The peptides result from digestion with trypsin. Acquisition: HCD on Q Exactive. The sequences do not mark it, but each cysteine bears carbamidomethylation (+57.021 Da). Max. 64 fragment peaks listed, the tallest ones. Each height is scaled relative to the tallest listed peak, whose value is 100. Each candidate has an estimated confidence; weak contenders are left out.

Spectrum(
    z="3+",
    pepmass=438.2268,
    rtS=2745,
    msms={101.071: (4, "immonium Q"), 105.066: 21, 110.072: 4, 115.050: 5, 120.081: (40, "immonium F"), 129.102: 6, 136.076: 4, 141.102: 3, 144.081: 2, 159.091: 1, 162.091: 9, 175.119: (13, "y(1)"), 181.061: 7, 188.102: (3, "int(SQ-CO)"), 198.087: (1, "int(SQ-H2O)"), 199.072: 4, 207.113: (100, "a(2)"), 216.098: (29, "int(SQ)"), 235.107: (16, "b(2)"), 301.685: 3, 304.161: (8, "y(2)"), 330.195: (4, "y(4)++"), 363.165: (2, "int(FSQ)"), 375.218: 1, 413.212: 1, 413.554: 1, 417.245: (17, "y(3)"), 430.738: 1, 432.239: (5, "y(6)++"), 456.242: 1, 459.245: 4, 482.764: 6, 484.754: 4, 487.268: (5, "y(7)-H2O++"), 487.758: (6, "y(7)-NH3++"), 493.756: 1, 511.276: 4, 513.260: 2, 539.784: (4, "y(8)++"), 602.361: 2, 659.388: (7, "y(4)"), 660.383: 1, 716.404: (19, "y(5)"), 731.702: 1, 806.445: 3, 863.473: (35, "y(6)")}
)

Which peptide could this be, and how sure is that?
* SFSQFGK[GG]LER | confident, 99%